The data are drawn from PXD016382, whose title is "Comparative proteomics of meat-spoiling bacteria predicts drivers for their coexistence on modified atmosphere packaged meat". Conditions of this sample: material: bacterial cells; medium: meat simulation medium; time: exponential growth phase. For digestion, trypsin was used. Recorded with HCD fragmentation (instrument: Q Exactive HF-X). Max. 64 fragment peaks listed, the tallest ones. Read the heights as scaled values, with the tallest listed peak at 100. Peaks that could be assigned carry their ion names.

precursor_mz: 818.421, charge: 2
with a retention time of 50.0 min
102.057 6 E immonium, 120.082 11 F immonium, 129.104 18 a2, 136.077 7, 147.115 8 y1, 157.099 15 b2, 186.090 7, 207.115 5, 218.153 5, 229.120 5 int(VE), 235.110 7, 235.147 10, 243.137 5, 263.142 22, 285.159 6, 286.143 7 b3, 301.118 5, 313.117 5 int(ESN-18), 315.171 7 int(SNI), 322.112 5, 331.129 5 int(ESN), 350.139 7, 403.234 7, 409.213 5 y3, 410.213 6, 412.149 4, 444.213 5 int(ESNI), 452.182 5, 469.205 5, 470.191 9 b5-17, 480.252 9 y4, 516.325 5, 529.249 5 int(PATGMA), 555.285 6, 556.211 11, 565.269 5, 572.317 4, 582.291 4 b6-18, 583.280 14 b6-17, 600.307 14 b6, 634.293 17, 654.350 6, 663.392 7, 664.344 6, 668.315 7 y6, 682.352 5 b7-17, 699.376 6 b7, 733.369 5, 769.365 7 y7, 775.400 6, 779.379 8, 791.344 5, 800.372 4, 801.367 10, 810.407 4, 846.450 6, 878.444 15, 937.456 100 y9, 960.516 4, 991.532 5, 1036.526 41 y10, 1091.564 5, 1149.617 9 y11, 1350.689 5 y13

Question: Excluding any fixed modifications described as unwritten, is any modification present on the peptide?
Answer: No reportable modification.

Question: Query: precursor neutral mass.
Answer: Result 1634.827 Da; calc: (m/z − 1.00728) × 2.

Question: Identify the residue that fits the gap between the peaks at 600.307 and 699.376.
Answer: They sit 99.069 apart, and that matches valine (V) (residue mass 99.068).

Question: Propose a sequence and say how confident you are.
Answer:
1. GVESNIVPATGMAFDK [99%]

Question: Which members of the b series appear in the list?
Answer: b2, b3, b6 and b7.

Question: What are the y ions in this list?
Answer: y1, y3, y4, y6, y7, y9, y10, y11 and y13.